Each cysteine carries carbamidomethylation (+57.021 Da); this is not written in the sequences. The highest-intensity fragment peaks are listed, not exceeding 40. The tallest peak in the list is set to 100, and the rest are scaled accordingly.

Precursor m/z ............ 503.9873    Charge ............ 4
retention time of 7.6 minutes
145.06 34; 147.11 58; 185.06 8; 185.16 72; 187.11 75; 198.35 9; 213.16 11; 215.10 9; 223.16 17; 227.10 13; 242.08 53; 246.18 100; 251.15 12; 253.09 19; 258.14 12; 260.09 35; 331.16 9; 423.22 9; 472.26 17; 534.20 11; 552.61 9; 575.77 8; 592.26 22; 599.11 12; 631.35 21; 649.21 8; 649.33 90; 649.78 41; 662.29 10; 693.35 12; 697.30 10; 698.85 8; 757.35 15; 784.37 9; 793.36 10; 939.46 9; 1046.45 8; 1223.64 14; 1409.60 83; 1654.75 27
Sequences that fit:
#1 GSDVSGDGDGKVNGHGGGVDVK, fairly confident, 90%
Formula: C80H129N27O34
Share of listed intensity explained: 36%
Bond coverage: 9 of 21
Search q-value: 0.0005
Source protein: BTB domain-containing protein (SMACR_07310, A0A8S8ZHR1)
Protein's organism: Sordaria macrospora
Neutral mass: 2011.920 Da
Residues the ladder does not order: G1-S2, G6-D9, G10-V12, N13-H15, G16-D20
Interpreted peaks:
y1	147.11
y2	246.18
y7	631.35
y10	939.46
y13	1223.64
y17 2+	784.37
y18	1654.75
b2	145.06
b3	260.09
b3-H2O	242.08

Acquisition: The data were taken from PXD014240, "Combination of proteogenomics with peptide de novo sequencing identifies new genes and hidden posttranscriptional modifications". Species of origin: Sordaria macrospora. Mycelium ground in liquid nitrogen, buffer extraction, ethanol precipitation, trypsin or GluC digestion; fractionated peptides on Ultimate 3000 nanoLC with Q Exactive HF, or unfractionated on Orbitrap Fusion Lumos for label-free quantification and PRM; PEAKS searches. Recorded for this sample: strain: R19027 (wild type); genotype: wild type; genome: PRJNA391581; material: mycelium; time: 7 days; medium: BMM liquid medium; method: trypsin digestion, pH 8. Peptides were produced with trypsin as the protease.